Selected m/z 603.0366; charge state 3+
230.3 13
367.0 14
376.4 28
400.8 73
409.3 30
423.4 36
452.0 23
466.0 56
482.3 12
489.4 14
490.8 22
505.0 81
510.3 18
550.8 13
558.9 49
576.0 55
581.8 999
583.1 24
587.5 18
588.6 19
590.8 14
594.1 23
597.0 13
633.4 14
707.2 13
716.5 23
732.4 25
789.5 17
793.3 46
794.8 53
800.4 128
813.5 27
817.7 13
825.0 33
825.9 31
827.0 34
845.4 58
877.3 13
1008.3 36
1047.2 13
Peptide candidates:
- (+229.16)-TEK(+229.16)LPM(+15.99)GSIK(+229.16): 99%
Molecular formula: C72[13C]12H146N15[15N]3O22S; Calculated monoisotopic mass: 1806.0893 Da; Mass error: -0.8 ppm; Bond coverage: 3 of 9; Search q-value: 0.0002; Protein: Ubiquitin domain-containing protein UBFD1 (UBFD1, O14562); Position in protein: 248-257; Order not fixed by the main ion series: T1-K3, P5-I9
Assignments:
230.3 13 n/a
367.0 14 n/a
376.4 28 y1
400.8 73 n/a
409.3 30 b3²⁺
423.4 36 n/a
452.0 23 n/a
466.0 56 b4²⁺
482.3 12 n/a
489.4 14 n/a
490.8 22 n/a
505.0 81 b5-H2O²⁺
510.3 18 n/a
550.8 13 n/a
558.9 49 n/a
576.0 55 n/a
581.8 999 n/a
583.1 24 n/a
587.5 18 n/a
588.6 19 n/a
590.8 14 n/a
594.1 23 n/a
597.0 13 n/a
633.4 14 n/a
707.2 13 n/a
716.5 23 b9²⁺
732.4 25 n/a
789.5 17 n/a
793.3 46 n/a
794.8 53 n/a
800.4 128 b3-NH3
813.5 27 n/a
817.7 13 n/a
825.0 33 n/a
825.9 31 n/a
827.0 34 n/a
845.4 58 n/a
877.3 13 n/a
1008.3 36 n/a
1047.2 13 n/a

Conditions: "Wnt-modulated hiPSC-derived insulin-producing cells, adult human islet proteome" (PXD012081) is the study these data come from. Source species: Homo sapiens. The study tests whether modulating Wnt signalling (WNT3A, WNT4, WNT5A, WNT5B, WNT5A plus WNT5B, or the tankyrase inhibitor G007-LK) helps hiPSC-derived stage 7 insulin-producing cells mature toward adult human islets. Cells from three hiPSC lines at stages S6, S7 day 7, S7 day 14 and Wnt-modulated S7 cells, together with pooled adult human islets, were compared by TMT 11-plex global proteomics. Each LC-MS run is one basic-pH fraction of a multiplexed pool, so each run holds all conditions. Digestion: trypsin. Fragmentation by CID; spectra measured on Orbitrap Fusion. Low-resolution MS/MS; allow 0.5 m/z on fragment masses.